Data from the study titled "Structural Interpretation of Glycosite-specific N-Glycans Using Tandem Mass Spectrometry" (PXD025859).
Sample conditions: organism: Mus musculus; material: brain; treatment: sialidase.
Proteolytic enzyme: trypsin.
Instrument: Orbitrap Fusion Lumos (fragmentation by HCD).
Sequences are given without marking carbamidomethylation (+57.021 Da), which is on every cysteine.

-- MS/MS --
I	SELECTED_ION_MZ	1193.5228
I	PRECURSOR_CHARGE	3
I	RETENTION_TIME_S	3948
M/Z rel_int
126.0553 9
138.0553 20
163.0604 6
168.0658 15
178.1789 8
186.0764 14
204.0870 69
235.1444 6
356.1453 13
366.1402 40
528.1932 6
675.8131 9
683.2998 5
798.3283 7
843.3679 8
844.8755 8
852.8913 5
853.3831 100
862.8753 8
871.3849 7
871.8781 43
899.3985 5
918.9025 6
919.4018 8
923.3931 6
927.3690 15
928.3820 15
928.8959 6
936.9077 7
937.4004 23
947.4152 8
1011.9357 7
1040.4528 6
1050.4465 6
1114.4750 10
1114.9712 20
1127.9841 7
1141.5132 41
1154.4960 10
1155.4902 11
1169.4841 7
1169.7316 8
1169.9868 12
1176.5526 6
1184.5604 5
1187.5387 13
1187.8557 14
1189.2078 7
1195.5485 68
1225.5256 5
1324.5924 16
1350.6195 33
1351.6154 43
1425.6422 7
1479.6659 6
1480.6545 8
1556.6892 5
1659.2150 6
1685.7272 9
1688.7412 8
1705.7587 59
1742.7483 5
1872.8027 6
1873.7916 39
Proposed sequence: YVSSDGTEKEEVTMQ(+0.98)GMPQ(+0.98)EPVNIEDGDNYSK
Estimated confidence: probable, 85%
Runners-up: none of these, outside chance, 15%
Modified residues: deamidation on Q15 and deamidation on Q19 | Precursor mass error: +6.4 ppm | Matched intensity: 56% | Cleavages seen: 14 of 31 | Observed mass: 3577.547 Da | Residues whose order the peaks leave open: Y1-E11, P18-Q19, P21-V22, G27-K32
Peaks accounted for: 235.1444 = a2, 356.1453 = PQ(+0.98)E internal, 675.8131 = y12++, 683.2998 = y6, 798.3283 = y7, 843.3679 = b15++, 844.8755 = y15-NH3++, 853.3831 = y15++, 862.8753 = b16-H2O++, 871.8781 = b16++, 918.9025 = y16++, 919.4018 = y16++ isotope, 927.3690 = y8, 937.4004 = b17++, 947.4152 = y17++, 1011.9357 = y18++, 1040.4528 = y9, 1050.4465 = b19++, 1114.9712 = b20++, 1127.9841 = y20++, 1154.4960 = y10, 1155.4902 = y10 isotope, 1225.5256 = b11, 1324.5924 = b12, 1350.6195 = y12, 1351.6154 = y12 isotope, 1425.6422 = b13, 1479.6659 = y13, 1556.6892 = b14, 1685.7272 = b15, 1688.7412 = y15-NH3, 1705.7587 = y15, 1742.7483 = b16, 1873.7916 = b17